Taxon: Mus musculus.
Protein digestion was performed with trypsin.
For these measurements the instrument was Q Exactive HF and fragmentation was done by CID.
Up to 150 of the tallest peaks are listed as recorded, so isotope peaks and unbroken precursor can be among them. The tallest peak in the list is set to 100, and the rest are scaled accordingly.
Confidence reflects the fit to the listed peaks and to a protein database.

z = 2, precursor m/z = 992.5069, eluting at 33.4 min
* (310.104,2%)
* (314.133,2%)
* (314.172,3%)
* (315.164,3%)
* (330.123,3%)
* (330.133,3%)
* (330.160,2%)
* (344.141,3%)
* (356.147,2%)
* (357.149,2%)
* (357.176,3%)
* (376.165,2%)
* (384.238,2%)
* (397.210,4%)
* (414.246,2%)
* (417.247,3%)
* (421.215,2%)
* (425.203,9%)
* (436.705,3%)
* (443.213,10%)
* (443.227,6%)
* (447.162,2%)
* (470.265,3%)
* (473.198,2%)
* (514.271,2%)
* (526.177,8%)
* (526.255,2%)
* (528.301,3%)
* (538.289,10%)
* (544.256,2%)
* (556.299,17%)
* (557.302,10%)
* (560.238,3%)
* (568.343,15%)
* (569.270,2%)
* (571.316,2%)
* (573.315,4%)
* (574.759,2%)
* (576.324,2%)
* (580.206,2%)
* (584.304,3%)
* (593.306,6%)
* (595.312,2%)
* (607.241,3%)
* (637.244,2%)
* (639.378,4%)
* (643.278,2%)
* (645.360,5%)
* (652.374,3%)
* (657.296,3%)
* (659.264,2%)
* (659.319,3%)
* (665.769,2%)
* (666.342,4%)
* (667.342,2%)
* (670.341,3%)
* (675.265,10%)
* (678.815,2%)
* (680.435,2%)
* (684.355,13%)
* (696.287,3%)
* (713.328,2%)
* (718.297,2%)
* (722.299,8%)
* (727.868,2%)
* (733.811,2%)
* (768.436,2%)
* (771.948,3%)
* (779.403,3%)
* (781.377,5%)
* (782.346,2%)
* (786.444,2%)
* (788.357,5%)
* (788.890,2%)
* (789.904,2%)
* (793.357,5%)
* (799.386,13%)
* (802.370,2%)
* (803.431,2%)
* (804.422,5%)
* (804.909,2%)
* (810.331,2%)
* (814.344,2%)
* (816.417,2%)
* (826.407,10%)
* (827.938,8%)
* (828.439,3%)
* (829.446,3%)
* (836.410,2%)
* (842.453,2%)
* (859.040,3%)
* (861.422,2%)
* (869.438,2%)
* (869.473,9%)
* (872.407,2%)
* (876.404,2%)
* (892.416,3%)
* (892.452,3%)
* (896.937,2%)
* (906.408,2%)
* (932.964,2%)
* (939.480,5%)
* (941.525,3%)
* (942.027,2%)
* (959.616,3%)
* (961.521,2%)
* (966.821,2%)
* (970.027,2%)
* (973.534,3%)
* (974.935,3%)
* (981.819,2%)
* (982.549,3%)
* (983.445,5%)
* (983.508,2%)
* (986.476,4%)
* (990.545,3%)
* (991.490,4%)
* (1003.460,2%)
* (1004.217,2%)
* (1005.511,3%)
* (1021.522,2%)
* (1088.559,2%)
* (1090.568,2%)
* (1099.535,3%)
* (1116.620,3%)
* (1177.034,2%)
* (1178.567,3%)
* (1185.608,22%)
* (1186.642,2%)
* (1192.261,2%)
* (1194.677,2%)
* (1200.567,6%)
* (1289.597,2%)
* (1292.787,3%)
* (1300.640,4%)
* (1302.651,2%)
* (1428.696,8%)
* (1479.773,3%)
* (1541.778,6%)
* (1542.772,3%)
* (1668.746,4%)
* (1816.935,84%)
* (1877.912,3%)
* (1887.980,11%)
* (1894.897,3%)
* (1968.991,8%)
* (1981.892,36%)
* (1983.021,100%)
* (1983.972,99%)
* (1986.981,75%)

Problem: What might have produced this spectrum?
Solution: EAELLQDPN[Deamidated]GLSADIIER (probable)

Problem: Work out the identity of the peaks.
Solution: b3 = 330.133, y3 = 417.247, b4-H2O = 425.203, b4 = 443.213, a5 = 528.301, b5-H2O = 538.289, b5 = 556.299, b5 M+1 = 557.302, y11-H2O²⁺ = 584.304, y11²⁺ = 593.306, y5 = 645.360, b6-H2O = 666.342, b6-H2O M+1 = 667.342, b6 = 684.355, b7-H2O = 781.377, b7-NH3 = 782.346, b7 = 799.386, y7 = 803.431, y15²⁺ = 827.938, y15²⁺ M+1 = 828.439, y16²⁺ = 892.452, y9 = 973.534, parent-H2O²⁺ = 983.508, y10 = 1088.559, y11 = 1185.608, y12 = 1300.640, y13 = 1428.696, y14 = 1541.778, y14 M+1 = 1542.772

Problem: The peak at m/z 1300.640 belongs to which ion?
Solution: Peak at m/z 1300.640, assigned y12: the last 12 residues (DPNGLSADIIER), charge 1+.

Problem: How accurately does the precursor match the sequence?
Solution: The expected m/z is 992.4971, making the error +9.9 ppm.

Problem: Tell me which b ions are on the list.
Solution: b3, b4, b5, b6 and b7.